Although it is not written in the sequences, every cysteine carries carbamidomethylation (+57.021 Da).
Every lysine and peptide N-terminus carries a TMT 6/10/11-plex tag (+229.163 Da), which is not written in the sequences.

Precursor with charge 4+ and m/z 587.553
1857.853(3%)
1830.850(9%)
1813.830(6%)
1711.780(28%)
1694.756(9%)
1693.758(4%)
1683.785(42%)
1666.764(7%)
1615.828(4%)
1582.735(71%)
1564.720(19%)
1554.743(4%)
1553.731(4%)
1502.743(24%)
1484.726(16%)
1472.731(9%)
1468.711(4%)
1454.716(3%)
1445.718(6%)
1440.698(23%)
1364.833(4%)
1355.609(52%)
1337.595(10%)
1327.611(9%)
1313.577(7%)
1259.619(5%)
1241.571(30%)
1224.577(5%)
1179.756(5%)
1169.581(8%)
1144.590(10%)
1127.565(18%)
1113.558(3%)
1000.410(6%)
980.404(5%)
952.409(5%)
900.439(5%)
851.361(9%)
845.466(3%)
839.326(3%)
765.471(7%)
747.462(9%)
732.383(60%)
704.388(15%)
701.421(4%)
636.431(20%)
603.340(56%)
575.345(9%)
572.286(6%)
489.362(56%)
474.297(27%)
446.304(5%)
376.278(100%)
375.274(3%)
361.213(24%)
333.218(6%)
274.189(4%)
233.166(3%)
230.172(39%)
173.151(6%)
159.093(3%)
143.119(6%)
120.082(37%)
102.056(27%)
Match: MLEEIGSVDNINEFIK + a calcium ion in place of two protons (+37.947 Da) (site open) (very likely)
Protein match: Citrate synthase (cisY, Q0K8G2); Position in protein: 279-294; Neutral mass: 2346.183 Da
Matched peaks:
- imm(E), 102.056
- imm(F), 120.082
- cleaved tag, 230.172
- a1+, 333.218
- b1+, 361.213
- y1+, 376.278
- a2+, 446.304
- b2+, 474.297
- y2+, 489.362
- a3+, 575.345
- b3+, 603.340
- y3+, 636.431
- a4+, 704.388
- b4+, 732.383
- y4-H2O+, 747.462
- y4+, 765.471
- b5+, 845.466
- b9+, 1241.571
- y8+, 1259.619
- a10+, 1327.611
- b10-H2O+, 1337.595
- b10+, 1355.609
- y10+, 1445.718
- y11-H2O+, 1484.726
- y11+, 1502.743
- a12+, 1554.743
- b12-H2O+, 1564.720
- b12+, 1582.735
- y12+, 1615.828
- a13+, 1683.785
- b13-H2O+, 1693.758
- b13-NH3+, 1694.756
- b13+, 1711.780

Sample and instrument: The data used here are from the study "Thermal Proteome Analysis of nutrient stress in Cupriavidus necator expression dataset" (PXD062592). The origin of the sample is Cupriavidus necator H16. Recorded for this sample: strain: H16; material: cells. Protease: trypsin. These spectra were measured on Q Exactive. Fragments with a clear isotope pattern were recalculated as singly charged ions.